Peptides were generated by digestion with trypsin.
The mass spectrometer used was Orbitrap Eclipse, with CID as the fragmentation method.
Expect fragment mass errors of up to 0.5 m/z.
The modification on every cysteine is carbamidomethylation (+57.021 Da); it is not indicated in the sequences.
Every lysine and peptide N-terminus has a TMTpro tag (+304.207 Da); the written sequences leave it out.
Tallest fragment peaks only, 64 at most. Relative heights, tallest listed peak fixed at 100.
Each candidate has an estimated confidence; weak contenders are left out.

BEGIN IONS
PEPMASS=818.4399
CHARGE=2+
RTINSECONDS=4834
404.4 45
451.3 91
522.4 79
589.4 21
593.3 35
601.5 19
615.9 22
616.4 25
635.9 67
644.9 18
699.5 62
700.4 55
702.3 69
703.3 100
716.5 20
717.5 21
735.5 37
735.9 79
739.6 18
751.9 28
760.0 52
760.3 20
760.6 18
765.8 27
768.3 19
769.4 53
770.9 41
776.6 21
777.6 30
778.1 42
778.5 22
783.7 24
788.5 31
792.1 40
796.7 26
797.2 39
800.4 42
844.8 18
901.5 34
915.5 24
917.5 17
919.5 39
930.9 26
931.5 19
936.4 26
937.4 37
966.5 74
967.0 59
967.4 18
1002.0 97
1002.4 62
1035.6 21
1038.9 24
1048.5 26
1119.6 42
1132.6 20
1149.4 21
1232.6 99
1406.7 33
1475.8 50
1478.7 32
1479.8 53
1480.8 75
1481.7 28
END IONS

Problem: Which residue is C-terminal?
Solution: R = arginine.

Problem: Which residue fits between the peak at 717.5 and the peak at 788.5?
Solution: Subtraction gives 71.0, which matches the residue mass of alanine (A) (71.0).

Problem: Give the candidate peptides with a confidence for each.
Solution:
1. VLAEALAACEER (prob. 99%)

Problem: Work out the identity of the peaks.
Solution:
- 404.4: b1
- 593.3: y4
- 699.5: b4-18
- 717.5: b4
- 735.5: y6
- 760.6: a5
- 788.5: b5
- 901.5: b6
- 919.5: y8
- 1048.5: y9
- 1119.6: y10
- 1232.6: y11

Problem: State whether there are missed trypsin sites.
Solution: There are none.

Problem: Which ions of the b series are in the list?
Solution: b1, b4, b5 and b6.

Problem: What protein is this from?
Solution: Pseudouridine-5'-phosphate glycosidase (psuG, A0A291Q5A5), residues 242 to 253.